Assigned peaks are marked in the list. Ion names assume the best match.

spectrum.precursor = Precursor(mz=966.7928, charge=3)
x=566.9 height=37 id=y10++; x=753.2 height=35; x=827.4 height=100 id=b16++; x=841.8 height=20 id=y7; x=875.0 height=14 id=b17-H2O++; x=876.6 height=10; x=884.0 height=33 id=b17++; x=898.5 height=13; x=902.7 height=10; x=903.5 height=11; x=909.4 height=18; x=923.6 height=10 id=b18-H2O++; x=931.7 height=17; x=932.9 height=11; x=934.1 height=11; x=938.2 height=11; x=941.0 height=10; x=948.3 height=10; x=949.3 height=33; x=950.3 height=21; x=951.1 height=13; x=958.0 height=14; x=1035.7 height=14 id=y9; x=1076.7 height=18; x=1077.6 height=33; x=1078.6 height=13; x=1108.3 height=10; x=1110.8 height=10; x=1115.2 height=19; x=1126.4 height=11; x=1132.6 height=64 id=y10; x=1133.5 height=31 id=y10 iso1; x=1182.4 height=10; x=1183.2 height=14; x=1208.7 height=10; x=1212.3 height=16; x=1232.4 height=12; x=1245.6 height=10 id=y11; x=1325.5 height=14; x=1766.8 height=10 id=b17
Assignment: MDNIGGYSNVGFNANVLPPPSYEDVTK 60%
Measured neutral mass: 2897.357 Da

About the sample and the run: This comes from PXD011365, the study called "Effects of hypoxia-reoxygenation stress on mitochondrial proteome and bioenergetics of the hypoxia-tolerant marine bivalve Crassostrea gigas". Species of origin: Magallana gigas. Conditions of this sample: material: gill mitochondria; extract: phosphoprotein-enriched mitochondrial proteins. The protease here was trypsin. Fragment tolerance: 0.5 m/z.